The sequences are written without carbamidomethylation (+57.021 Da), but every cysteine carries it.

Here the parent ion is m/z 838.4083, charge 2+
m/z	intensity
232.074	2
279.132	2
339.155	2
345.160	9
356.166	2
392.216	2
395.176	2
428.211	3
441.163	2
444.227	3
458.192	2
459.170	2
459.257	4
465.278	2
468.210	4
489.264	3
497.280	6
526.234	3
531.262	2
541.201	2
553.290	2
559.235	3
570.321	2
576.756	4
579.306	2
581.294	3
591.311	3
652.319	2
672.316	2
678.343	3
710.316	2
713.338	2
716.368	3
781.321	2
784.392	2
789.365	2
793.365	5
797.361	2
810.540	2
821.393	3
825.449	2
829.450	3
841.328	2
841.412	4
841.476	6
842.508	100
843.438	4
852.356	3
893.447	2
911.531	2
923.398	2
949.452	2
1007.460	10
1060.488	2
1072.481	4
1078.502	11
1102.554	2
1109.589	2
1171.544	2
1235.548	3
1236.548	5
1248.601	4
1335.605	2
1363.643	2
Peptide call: ALENGLADVDSQAASSK [99%]
Modified residues: none | Chemical formula: C68H114N20O29 | Theoretical neutral mass: 1674.8061 Da | Precursor mass error: -2.4 ppm | Share of listed intensity explained: 19% | Backbone bonds with an ion: 8 of 16 | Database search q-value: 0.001 | From protein: Probable E3 ubiquitin-protein ligase ARI5 (ARI5, Q8L829) | Protein positions: 504-520 | Order taken from the database: A1-N4, G5-L6, Q12-A13, A14-K17
Labelled peaks: y4 (392.216); y6 (591.311); y7 (678.343); y8 (793.365); y10 (1007.460); y11 (1078.502); y13 (1248.601); b4 (428.211); b8 (784.392); y11-H2O (1060.488); b5-NH3 (468.210); b6-NH3 (581.294); b7-NH3 (652.319)

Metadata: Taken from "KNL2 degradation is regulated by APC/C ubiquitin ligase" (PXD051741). The origin of the sample is Arabidopsis thaliana. Sample conditions: extract: IgG bead affinity purification, in-gel tryptic digest. Digestion protease: trypsin. The mass spectrometer was maXis.